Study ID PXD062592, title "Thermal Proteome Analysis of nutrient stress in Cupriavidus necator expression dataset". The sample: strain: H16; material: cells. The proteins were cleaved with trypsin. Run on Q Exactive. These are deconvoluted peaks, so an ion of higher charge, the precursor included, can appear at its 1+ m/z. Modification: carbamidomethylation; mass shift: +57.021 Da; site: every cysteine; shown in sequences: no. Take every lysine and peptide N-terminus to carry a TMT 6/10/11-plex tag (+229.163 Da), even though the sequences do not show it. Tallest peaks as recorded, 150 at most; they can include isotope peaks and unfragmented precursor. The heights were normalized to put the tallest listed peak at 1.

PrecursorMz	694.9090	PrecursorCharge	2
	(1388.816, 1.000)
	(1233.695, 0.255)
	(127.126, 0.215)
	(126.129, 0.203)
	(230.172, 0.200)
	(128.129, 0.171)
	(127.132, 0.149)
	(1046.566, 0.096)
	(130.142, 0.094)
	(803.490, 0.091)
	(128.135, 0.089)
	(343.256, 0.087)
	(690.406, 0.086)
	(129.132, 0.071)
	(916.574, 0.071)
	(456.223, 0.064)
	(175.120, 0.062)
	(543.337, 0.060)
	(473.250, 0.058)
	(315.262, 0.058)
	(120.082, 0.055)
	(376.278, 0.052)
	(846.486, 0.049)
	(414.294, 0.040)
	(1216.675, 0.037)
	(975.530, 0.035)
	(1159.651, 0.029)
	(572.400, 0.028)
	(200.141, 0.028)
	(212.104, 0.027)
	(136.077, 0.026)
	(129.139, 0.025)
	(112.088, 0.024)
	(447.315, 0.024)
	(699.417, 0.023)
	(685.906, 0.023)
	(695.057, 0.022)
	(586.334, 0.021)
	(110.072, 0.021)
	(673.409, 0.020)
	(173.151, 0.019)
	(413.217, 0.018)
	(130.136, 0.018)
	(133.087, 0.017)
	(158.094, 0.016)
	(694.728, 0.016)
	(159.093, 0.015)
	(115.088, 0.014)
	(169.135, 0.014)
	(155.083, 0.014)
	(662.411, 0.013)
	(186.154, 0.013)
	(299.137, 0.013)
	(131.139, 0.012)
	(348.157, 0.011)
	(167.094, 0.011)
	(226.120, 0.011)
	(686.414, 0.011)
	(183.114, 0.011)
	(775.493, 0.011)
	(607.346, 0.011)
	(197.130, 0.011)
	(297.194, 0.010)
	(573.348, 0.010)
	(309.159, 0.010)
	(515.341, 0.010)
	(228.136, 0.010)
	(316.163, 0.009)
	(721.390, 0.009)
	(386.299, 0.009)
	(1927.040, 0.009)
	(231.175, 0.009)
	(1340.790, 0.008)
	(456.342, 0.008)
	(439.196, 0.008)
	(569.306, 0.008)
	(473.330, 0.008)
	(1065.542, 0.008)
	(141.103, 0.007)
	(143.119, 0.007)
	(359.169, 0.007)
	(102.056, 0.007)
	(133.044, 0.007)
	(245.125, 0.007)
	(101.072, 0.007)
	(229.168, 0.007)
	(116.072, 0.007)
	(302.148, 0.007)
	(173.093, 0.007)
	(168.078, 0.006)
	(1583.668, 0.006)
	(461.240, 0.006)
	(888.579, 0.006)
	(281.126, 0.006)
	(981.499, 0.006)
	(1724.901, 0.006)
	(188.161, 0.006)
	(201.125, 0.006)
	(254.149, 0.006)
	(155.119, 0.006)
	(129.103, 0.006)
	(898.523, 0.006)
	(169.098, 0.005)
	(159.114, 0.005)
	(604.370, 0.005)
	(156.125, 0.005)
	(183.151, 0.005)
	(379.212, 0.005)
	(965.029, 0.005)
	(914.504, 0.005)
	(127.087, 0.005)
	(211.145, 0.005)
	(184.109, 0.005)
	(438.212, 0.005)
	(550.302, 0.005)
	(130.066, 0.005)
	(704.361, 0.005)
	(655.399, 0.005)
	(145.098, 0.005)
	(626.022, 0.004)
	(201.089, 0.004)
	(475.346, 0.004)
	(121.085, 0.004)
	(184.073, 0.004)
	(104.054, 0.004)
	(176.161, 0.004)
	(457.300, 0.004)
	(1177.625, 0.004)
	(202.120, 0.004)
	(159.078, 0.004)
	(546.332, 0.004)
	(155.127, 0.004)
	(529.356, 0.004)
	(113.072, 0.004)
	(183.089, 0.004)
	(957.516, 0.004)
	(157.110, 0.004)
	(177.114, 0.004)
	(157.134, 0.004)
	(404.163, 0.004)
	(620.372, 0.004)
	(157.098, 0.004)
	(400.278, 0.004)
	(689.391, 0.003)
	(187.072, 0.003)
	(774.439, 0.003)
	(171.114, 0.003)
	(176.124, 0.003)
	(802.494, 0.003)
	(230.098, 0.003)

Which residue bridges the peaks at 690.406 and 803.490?
The distance between the peaks is 113.084, which fits the residue mass of leucine or isoleucine (L/I), 113.084.

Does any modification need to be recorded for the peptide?
Nope.

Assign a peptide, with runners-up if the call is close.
{"LAEFILPGGSR": "99%"}

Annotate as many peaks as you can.
175.120 is y1 | 473.250 is y5 | 586.334 is y6 | 699.417 is y7 | 846.486 is y8 | 975.530 is y9 | 1046.566 is y10 | 343.256 is b1 | 414.294 is b2 | 543.337 is b3 | 690.406 is b4 | 803.490 is b5 | 916.574 is b6 | 157.110 is y1-H2O | 158.094 is y1-NH3 | 245.125 is y2-NH3 | 302.148 is y3-NH3 | 359.169 is y4-NH3 | 456.223 is y5-NH3 | 569.306 is y6-NH3 | 957.516 is y9-H2O | 315.262 is a1 | 386.299 is a2 | 515.341 is a3 | 662.411 is a4 | 775.493 is a5 | 888.579 is a6 | 685.906 is precursor-H2O^2 | 1388.816 is precursor | 212.104 is internal-PGG | 299.137 is internal-PGGS | 348.157 is internal-AEF | 461.240 is internal-AEFI | 102.056 is E immonium | 112.088 is R-NH3 immonium | 120.082 is F immonium | 230.172 is whole tag | 126.129 is reporter | 127.126 is reporter | 127.132 is reporter | 128.129 is reporter | 128.135 is reporter | 129.132 is reporter | 129.139 is reporter | 130.136 is reporter | 130.142 is reporter | 131.139 is reporter | 121.085 is F immonium iso1 | 176.124 is y1 iso1 | 231.175 is whole tag iso1 | 686.414 is precursor-H2O^2 iso1

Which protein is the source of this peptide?
Cobalamin adenosyltransferase (H16_A3090, Q0K756), residues 106 to 116.

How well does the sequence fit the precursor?
Calc. m/z 694.9086, error +0.6 ppm.